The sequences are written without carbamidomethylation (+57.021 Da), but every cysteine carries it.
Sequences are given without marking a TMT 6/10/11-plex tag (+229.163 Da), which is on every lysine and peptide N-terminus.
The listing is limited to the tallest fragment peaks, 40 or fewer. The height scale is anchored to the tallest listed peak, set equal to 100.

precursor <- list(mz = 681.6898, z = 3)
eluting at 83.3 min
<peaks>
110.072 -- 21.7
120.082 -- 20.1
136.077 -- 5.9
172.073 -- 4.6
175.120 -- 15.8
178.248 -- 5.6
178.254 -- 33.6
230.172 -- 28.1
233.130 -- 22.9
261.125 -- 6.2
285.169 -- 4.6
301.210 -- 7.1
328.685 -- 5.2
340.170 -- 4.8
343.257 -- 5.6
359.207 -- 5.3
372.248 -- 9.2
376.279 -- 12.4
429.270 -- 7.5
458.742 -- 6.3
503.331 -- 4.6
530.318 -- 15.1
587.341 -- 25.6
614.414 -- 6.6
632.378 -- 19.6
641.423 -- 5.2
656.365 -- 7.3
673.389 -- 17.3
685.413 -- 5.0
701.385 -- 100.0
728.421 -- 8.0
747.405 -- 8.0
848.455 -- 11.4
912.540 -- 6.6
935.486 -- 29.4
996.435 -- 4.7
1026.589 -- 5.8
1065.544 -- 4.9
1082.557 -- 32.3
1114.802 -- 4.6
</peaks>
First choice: AAGTGNPYFSTDTTAALR - 99%
Mods: only the fixed ones
Calculated monoisotopic mass: 2042.0272 Da
Error: +10.0 ppm
Share of listed intensity explained: 70%
Backbone bonds with an ion: 12 of 17
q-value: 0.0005
Taxon: Desulfitobacterium hafniense
Neutral mass: 2042.048 Da
Residues the ladder does not order: P7-Y8, T13-L17
Peak identities: y1 175.12 | y6 632.38 | y7 747.41 | y8 848.46 | y9 935.49 | y10 1082.56 | b1 301.21 | b2 372.25 | b3 429.27 | b4 530.32 | b5 587.34 | b6 701.39 | a6 673.39 | internal GN 172.07 | internal PY-CO 233.13 | internal PY 261.13 | imm F 120.08 | imm Y 136.08 | cleaved tag 230.17

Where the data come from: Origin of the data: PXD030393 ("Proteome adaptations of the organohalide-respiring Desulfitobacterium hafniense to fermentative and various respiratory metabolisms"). Source organism: Desulfitobacterium hafniense DCB-2. Enzyme used for proteolysis: trypsin. Instrument = Orbitrap Fusion Lumos; fragmentation = HCD.